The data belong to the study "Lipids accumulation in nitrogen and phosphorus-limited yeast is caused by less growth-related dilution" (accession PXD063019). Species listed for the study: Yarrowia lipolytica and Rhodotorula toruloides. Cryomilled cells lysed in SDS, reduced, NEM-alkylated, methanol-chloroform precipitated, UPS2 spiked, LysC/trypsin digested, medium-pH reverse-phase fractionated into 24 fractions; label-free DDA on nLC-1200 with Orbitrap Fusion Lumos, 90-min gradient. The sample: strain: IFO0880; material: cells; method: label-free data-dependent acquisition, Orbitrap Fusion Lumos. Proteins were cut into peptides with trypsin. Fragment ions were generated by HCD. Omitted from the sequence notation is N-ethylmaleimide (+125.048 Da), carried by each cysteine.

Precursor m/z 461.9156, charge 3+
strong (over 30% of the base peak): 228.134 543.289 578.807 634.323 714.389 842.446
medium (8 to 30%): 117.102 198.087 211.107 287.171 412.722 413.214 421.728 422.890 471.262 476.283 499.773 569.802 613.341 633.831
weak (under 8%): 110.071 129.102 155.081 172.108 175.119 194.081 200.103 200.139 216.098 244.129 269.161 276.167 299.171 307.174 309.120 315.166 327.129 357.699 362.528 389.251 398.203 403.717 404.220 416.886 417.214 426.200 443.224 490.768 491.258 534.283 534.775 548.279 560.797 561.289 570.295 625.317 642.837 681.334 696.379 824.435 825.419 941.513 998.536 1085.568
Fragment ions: 110.07 (imm H); 172.11 (internal QA-CO); 175.12 (y1); 198.09 (internal ASG-H2O); 200.10 (internal QA); 200.14 (a2); 211.11 (b2-NH3); 216.10 (internal ASG); 228.13 (b2); 244.13 (internal SGV); 276.17 (y2); 299.17 (b3); 307.17 (y5 2+); 315.17 (internal ASGV); 357.70 (y6 2+); 362.53 (y10 3+); 389.25 (y3); 412.72 (y7-H2O 2+); 413.21 (y7-NH3 2+); 421.73 (y7 2+); 426.20 (b5-NH3); 443.22 (b5); 471.26 (y8 2+); 476.28 (y4); 490.77 (y9-H2O 2+); 491.26 (y9-NH3 2+); 499.77 (y9 2+); 534.28 (y10-H2O 2+); 534.78 (y10-NH3 2+); 543.29 (y10 2+); 569.80 (y11-H2O 2+); 570.30 (y11-NH3 2+); 578.81 (y11 2+); 613.34 (y5); 633.83 (y12-H2O 2+); 634.32 (y12-NH3 2+); 642.84 (y12 2+); 696.38 (y6-H2O); 714.39 (y6); 824.44 (y7-H2O); 825.42 (y7-NH3); 842.45 (y7); 941.51 (y8); 998.54 (y9); 1085.57 (y10)
What it could be: {"VQASGVQTHSLTR": 0.99}
Elemental formula: C57H98N20O20; Theoretical neutral mass: 1382.7266 Da; Matched intensity: 83%; Backbone bonds with an ion: 12 of 12; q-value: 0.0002; Residues whose order the peaks leave open: none